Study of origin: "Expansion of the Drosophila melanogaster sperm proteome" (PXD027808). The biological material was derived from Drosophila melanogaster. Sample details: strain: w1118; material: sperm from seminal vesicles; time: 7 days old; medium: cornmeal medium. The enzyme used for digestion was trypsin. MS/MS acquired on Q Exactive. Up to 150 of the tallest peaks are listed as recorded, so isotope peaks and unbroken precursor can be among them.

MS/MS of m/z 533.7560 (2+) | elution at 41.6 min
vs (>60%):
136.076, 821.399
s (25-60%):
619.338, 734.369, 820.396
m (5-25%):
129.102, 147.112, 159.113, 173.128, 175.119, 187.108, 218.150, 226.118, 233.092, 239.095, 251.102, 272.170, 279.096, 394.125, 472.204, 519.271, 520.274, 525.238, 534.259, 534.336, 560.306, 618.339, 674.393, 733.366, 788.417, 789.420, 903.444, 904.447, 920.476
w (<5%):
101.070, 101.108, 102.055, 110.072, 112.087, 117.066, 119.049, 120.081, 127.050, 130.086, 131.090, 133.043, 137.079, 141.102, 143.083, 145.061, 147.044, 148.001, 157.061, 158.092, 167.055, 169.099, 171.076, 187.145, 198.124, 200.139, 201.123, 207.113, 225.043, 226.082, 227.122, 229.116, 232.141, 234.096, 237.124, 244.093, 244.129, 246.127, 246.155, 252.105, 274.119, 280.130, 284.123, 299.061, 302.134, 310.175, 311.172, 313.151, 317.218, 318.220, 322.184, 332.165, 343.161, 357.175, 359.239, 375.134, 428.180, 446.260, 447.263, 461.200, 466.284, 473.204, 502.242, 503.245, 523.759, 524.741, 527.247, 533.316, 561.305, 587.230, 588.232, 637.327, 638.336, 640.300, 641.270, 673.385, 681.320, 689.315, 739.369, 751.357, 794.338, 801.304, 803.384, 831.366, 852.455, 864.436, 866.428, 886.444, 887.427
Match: YDDLNEVAK - 0.99
Molecular formula: C46H71N11O18 | Calculated mass: 1065.4979 Da | Explained intensity: 33% | Measured neutral mass: 1065.497 Da
Assignments: 147.112 is y(1) +K; 218.150 is y(2) +A; 317.218 is y(3) +V; 446.260 is y(4) +E; 560.306 is y(5) +N; 673.385 is y(6) +L; 788.417 is y(7) +D; 903.444 is y(8) +D; 279.096 is b(2) +YD; 394.125 is b(3) +D; 129.102 is y(1)-H2O; 130.086 is y(1)-NH3; 200.139 is y(2)-H2O; 201.123 is y(2)-NH3; 251.102 is a(2); 525.238 is p-NH3^2+; 343.161 is int. DLN; 357.175 is int. LNE; 472.204 is int. DLNE; 101.108 is Imm-K; 102.055 is Imm-E; 136.076 is Imm-Y; 131.090 is y(1)-NH3 isotope; 137.079 is Imm-Y isotope; 252.105 is a(2) isotope; 318.220 is y(3) isotope; 447.263 is y(4) isotope; 473.204 is int. DLNE isotope; 561.305 is y(5) isotope; 789.420 is y(7) isotope; 904.447 is y(8) isotope
Looks chimeric with: GSVSDVC[Carbamidomethyl]LAR, 2+, precursor 532.26. Ions: 145.061 is b(2); 175.119 is y(1); 244.129 is b(3); 246.155 is y(2); 359.239 is y(3); 519.271 is y(4); 618.339 is y(5); 733.366 is y(6); 820.396 is y(7)